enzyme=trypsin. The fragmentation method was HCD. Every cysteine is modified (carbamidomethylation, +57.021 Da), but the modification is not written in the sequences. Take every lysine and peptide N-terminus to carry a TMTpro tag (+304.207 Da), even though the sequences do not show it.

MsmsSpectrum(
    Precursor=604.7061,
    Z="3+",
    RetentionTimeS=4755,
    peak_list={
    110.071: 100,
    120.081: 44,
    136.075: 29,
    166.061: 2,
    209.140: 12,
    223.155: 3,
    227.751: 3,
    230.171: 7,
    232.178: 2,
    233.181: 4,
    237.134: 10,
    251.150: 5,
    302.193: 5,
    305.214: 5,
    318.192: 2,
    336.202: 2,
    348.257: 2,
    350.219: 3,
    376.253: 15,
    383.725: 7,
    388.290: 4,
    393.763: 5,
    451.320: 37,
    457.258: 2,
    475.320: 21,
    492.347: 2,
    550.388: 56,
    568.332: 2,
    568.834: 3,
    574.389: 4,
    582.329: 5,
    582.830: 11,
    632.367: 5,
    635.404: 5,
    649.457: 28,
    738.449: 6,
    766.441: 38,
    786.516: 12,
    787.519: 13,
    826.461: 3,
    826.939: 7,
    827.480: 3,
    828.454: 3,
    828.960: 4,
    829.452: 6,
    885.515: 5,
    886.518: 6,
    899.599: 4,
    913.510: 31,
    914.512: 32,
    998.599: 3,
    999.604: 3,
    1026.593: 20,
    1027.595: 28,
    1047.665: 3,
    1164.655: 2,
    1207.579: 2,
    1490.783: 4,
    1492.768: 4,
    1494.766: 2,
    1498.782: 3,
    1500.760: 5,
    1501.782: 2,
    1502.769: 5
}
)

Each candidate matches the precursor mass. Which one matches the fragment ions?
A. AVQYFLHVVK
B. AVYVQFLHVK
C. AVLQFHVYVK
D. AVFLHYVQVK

Option A.

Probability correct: 99%
Annotation: 451.320 y(1)+, 550.388 y(2)+, 649.457 y(3)+, 786.516 y(4)+, 393.763 y(4)++, 899.599 y(5)+, 376.253 b(1)+, 475.320 b(2)+, 766.441 b(4)+, 913.510 b(5)+, 1026.593 b(6)+, 582.329 b(7)++, 348.257 a(1)+, 738.449 a(4)+, 885.515 a(5)+, 998.599 a(6)+, 209.140 internal HV-CO, 223.155 internal LH-CO, 237.134 internal HV, 251.150 internal LH, 336.202 internal HVV, 350.219 internal LHV, 110.071 imm H, 120.081 imm F, 136.075 imm Y, 305.214 tag ion, 914.512 b(5)+ 13C, 999.604 a(6)+ 13C